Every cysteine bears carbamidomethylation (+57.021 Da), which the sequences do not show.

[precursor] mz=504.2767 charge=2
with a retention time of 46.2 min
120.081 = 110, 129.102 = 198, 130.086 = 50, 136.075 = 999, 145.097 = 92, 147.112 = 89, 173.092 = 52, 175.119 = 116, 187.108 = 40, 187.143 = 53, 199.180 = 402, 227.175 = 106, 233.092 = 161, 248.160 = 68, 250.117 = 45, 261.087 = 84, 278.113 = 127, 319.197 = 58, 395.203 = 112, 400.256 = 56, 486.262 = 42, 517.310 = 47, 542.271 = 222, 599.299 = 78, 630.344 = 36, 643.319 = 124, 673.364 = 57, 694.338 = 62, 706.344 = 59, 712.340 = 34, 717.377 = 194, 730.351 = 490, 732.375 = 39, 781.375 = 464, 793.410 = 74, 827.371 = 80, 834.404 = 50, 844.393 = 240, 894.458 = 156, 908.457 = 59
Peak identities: y1 (147.112), y2 (248.160), y3 (319.197), y6 (694.338), y7 (781.375), y8 (894.458), b2 (227.175), y1-H2O (129.102), y1-NH3 (130.086), y4-H2O (400.256), y6-CH4SO (630.344), y7-CH4SO (717.377), a2 (199.180)
Candidates, best first: {"LLSEM[Oxidation]VATK": "secure, 99%"}
Calculated mass: 1006.5369 Da
Error: +1.9 ppm
Explained intensity: 34%
Bond coverage: 6 of 8
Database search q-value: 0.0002
Stretches of unproven order: E4-V6
Likely interfering peptide: YNSTFGYR (2+, m/z 504.23): y1 (175.119), b2 (278.113), y3 (395.203), y4 (542.271), y5 (643.319), y6 (730.351), y7 (844.393)

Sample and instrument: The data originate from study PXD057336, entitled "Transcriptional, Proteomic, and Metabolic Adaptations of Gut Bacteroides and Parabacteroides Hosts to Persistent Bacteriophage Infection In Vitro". Proteins were proteolysed with trypsin. Instrument and fragmentation method: Orbitrap Exploris 480, HCD.